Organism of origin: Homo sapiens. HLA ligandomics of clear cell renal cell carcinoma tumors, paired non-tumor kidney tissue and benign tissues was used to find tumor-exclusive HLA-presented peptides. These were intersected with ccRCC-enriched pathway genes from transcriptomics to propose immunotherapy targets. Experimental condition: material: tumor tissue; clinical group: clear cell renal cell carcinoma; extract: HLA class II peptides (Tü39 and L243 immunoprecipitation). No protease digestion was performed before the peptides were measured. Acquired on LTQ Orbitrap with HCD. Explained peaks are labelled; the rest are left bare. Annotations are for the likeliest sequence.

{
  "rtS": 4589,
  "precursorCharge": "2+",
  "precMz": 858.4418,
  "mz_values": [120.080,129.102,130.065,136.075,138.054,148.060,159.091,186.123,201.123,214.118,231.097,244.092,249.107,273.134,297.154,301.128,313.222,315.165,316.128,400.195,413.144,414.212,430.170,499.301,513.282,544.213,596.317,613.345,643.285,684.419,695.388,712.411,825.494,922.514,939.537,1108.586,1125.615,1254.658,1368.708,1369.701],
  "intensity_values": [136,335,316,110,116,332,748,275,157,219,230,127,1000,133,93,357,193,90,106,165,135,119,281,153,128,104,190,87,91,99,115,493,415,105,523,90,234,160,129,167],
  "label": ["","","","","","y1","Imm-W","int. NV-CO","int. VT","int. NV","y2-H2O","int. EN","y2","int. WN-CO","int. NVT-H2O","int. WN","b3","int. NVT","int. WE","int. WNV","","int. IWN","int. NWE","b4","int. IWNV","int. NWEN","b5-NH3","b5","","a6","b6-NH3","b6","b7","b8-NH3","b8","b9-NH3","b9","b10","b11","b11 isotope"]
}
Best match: KAIWNVINWENVTE - very strong, 99%
PTMs: none; Formula: C79H118N20O23; Matched intensity: 86%; Bond coverage: 11 of 13; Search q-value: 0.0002; Protein: Superoxide dismutase [Mn], mitochondrial (SOD2, P04179); Position in protein: 202-215; Precursor neutral mass: 1714.869 Da